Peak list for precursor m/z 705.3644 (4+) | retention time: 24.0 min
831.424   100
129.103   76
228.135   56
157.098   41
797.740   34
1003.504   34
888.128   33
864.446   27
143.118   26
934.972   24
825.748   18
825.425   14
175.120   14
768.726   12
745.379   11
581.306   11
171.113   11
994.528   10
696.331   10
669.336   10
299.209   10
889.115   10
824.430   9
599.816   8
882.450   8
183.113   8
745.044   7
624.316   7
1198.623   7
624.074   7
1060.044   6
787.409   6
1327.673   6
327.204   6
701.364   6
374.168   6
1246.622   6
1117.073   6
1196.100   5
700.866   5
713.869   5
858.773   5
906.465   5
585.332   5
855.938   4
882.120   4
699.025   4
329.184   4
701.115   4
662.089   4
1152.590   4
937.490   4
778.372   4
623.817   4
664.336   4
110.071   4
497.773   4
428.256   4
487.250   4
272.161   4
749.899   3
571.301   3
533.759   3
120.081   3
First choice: GVAVTSANIHGTHFVEGFGIKDYKDR
Chance of being right: 0.99
Modifications: none
Precursor mass error: +3.1 ppm
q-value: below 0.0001
Protein match: Type-2 serine--tRNA ligase (serS, O30520)
Precursor neutral mass: 2817.428 Da
Residues whose order the peaks leave open: G1-V2, G19-I20, Y23-D25
Fragment annotation: 110.071 (imm. H) | 120.081 (imm. F) | 129.103 (a2) | 143.118 (VA-CO internal) | 157.098 (b2) | 171.113 (VA internal) | 175.120 (y1) | 228.135 (b3) | 272.161 (AVT internal) | 299.209 (a4) | 327.204 (b4) | 374.168 (TSAN internal) | 428.256 (b5) | 497.773 (y8 2+) | 571.301 (y9 2+) | 581.306 (y4) | 599.816 (y10 2+) | 664.336 (y11 2+) | 669.336 (y17 3+) | 696.331 (y5) | 700.866 (prec-H2O 4+) | 701.115 (prec-NH3 4+) | 701.364 (prec-NH3 4+ isotope) | 713.869 (y12 2+) | 745.044 (y19 3+) | 745.379 (y19 3+ isotope) | 768.726 (y20 3+) | 787.409 (y13 2+) | 797.740 (y21 3+) | 824.430 (y6) | 831.424 (y22 3+) | 855.938 (y14 2+) | 864.446 (y23 3+) | 882.120 (b25 3+) | 882.450 (b25 3+ isotope) | 888.128 (y24 3+) | 906.465 (y15 2+) | 934.972 (y16 2+) | 994.528 (y8) | 1003.504 (y17 2+) | 1060.044 (y18 2+) | 1117.073 (y19 2+) | 1152.590 (y20 2+) | 1196.100 (y21 2+) | 1198.623 (y10) | 1246.622 (y22 2+) | 1327.673 (y11)

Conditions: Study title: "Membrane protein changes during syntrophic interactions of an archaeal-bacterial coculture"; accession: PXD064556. Organisms in this study: Nitratidesulfovibrio vulgaris str. Hildenborough and Methanococcus maripaludis S2. The sample: treatment: monoculture; material: whole cells; medium: CCMA medium, anaerobic, 37 °C; time: stationary phase. The proteins were cleaved with trypsin. These are HCD spectra acquired on Orbitrap Exploris 480.